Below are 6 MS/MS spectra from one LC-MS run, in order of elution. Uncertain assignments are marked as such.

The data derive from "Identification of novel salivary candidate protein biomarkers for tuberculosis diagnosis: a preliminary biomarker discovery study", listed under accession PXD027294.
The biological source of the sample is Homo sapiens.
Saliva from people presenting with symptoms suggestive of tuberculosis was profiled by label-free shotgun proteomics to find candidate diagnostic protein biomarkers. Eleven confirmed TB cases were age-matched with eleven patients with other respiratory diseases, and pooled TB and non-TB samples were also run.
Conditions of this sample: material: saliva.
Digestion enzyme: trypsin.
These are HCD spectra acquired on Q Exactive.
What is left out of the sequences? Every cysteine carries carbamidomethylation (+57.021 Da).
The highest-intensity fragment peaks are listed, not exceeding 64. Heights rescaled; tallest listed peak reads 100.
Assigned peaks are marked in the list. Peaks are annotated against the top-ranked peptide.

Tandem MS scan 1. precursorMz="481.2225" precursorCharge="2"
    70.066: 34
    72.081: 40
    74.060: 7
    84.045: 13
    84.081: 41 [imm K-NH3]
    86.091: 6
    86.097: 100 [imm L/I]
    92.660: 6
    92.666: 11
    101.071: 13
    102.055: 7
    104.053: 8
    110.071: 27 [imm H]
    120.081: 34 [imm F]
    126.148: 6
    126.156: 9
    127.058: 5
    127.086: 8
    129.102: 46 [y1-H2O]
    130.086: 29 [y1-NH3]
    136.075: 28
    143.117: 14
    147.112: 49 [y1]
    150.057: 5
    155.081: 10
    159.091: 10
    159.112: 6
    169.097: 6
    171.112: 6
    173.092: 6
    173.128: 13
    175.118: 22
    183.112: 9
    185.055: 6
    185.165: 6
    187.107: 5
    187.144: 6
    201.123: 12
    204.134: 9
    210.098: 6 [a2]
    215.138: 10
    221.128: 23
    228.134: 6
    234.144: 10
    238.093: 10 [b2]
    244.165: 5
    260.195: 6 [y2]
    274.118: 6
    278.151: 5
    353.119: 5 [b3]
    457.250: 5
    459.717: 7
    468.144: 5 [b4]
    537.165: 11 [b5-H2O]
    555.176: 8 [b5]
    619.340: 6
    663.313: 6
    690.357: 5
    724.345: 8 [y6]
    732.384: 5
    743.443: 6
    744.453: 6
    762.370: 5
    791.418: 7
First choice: [Carbamyl]-GHDDSFLK
P(correct): 90%
Could also be: n/a

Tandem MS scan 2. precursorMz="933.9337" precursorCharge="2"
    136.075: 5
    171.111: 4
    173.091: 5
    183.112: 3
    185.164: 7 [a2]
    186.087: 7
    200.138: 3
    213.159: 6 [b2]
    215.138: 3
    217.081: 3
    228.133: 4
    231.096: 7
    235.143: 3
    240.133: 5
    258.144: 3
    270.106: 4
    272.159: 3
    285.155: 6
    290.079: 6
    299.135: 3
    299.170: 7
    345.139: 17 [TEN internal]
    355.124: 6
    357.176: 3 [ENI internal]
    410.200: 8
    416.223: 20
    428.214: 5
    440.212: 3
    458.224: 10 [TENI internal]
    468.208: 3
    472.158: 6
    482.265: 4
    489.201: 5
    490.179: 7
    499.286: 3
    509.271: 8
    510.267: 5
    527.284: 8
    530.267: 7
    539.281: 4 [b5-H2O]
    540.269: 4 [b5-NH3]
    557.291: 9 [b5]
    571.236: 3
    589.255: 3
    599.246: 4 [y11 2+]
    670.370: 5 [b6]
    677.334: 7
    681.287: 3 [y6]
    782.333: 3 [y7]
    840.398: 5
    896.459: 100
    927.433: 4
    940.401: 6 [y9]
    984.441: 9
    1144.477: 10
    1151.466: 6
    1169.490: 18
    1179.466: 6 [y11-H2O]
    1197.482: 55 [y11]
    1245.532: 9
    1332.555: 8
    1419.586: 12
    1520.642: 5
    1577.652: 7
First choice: IVTENIPCGTTGTTCS[Formyl]K
P(correct): 15%
Could also be: IVTENIPCGTTGTT[Formyl]CSK, 10%; IVTENIPCGTTGT[Formyl]TCSK, 10%

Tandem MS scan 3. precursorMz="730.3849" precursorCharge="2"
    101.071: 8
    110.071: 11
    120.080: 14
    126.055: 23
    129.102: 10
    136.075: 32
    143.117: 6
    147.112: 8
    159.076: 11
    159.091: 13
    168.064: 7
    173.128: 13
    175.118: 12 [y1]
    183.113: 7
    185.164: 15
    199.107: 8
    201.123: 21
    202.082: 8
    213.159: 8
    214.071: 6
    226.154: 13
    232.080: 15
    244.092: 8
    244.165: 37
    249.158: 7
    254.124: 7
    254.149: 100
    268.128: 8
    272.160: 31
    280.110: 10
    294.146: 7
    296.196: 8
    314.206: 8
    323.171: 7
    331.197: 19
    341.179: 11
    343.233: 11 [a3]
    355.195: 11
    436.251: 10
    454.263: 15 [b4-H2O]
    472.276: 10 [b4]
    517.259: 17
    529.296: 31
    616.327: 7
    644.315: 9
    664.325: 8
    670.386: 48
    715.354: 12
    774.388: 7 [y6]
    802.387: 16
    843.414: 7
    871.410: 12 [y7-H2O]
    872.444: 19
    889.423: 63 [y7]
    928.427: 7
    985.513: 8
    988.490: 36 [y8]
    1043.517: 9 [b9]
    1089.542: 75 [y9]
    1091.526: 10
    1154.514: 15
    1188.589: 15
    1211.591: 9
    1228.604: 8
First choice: IKETVDQ[Deamidated]VEELR
P(correct): 95%
Could also be: n/a

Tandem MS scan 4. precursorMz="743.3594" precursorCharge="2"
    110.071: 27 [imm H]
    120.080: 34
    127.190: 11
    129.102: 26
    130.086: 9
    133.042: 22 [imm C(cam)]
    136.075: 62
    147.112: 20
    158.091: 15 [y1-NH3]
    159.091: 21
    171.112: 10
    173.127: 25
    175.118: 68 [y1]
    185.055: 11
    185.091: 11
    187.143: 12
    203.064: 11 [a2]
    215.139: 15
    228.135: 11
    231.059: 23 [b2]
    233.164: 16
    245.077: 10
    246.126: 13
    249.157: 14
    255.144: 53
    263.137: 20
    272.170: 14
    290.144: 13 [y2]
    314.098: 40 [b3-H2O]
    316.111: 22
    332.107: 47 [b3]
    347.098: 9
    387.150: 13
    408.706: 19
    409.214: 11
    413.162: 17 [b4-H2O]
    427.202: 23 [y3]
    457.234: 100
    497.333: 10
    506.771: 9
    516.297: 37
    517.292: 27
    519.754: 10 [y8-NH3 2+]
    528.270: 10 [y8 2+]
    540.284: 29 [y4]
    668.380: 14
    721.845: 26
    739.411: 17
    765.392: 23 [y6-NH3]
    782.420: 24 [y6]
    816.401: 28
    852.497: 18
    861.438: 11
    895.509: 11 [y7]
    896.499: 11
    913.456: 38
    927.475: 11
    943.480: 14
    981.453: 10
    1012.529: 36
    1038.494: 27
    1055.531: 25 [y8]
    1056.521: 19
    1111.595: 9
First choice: DDTVCLAK[Carbamyl]LHDR
P(correct): 35%
Could also be: n/a

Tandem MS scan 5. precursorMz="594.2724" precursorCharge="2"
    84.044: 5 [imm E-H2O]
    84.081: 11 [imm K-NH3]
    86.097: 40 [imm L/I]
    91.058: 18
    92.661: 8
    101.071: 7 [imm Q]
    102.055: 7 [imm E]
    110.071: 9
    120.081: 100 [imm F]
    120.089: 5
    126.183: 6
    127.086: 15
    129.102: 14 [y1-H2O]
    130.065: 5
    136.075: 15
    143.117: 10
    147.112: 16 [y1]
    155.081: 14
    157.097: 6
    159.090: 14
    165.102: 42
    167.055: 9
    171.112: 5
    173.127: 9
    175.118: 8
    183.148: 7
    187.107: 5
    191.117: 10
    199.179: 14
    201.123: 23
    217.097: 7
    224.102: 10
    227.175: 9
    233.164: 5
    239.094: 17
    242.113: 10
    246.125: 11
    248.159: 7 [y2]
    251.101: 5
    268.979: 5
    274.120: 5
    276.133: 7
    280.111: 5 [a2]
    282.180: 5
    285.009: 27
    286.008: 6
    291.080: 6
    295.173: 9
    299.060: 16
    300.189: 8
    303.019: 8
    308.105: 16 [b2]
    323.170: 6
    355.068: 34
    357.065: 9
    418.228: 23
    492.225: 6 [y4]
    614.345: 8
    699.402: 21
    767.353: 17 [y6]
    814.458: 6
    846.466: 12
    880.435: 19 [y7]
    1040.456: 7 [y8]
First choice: FCLFQS[Formyl]ETK
P(correct): 70%
Could also be: n/a

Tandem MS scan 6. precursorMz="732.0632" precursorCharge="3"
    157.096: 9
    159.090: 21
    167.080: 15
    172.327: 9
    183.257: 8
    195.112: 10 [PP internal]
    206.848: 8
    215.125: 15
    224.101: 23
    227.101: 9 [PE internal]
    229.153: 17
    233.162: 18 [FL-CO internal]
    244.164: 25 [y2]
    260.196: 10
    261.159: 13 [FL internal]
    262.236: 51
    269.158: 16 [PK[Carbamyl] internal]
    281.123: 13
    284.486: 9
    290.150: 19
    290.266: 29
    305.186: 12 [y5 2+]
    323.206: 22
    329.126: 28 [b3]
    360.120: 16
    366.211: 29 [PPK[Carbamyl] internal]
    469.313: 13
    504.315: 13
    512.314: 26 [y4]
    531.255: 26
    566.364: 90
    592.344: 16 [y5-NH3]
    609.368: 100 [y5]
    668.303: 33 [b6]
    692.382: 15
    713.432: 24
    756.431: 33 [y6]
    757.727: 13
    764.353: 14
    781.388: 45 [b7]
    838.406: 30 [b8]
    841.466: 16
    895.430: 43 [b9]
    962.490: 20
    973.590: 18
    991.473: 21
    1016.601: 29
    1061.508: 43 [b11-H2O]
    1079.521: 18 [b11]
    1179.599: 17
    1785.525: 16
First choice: CPAPELLGGPSVFLFPPK[Carbamyl]PK
P(correct): 90%
Could also be: n/a